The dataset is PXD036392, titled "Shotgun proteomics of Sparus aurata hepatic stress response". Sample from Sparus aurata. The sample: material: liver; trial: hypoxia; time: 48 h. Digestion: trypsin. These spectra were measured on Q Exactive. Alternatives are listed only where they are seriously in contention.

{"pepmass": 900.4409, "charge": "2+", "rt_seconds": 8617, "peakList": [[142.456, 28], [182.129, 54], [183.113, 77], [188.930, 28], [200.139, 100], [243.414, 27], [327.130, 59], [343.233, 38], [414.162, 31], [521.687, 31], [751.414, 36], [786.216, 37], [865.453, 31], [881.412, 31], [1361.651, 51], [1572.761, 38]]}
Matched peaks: {"343.233": "y3", "751.414": "y6", "865.453": "y7", "1361.651": "y11", "200.139": "a2", "327.130": "PND internal", "414.162": "PNDS internal"}
Matches: {"QVPNDSFFNFFNPVK": 0.90}
Modified residues: none; Chemical formula: C86H118N20O23; Share of listed intensity explained: 50%; Bond coverage: 4 of 14; Protein match: Nucleosome assembly protein 1-like 4a (nap1l4a, A0A671XFZ9); Observed mass: 1798.867 Da; Order not shown by the fragments: Q1-N4, D5-F8, F10-N12, P13-K15